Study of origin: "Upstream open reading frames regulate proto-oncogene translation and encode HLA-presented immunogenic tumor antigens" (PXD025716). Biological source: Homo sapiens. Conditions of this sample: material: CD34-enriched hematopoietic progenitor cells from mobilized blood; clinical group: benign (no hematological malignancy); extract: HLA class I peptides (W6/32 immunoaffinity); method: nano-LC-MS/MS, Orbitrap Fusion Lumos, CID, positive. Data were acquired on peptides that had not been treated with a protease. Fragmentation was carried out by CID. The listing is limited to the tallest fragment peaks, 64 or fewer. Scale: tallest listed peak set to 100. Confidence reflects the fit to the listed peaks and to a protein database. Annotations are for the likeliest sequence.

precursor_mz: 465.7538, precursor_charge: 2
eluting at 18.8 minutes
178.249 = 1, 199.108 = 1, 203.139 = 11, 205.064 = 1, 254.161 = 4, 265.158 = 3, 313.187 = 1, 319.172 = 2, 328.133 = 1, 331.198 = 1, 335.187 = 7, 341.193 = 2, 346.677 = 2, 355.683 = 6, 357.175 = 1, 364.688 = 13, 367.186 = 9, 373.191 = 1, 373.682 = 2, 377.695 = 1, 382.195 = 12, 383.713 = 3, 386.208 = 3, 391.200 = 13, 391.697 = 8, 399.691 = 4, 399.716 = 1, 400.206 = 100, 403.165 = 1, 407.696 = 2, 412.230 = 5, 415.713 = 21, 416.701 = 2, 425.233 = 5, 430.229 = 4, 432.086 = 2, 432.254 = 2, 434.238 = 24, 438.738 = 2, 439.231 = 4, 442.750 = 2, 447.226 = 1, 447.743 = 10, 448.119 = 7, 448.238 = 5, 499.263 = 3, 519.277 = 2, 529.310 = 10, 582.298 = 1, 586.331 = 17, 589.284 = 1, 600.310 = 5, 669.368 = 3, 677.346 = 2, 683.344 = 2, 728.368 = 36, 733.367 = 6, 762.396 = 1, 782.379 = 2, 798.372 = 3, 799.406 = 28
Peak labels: 203.139 = y2, 254.161 = b2, 313.187 = y3-H2O, 331.198 = y3, 341.193 = b3, 355.683 = b7-H2O++, 364.688 = b7++, 391.200 = b8-H2O++, 391.697 = b8-NH3++, 400.206 = b8++, 412.230 = b4, 499.263 = b5, 519.277 = y5, 582.298 = b6-H2O, 600.310 = b6, 677.346 = y7, 728.368 = b7, 782.379 = b8-NH3, 799.406 = b8
Proposed sequence: RPSASTQAL [0.99]
Formula: C38H67N13O14
Calculated monoisotopic mass: 929.4930 Da
Matched intensity: 56%
Protein match: DNA damage-binding protein 1 (DDB1, Q16531)
Residues: 753-761
Neutral mass: 929.493 Da
Residues the ladder does not order: R1-P2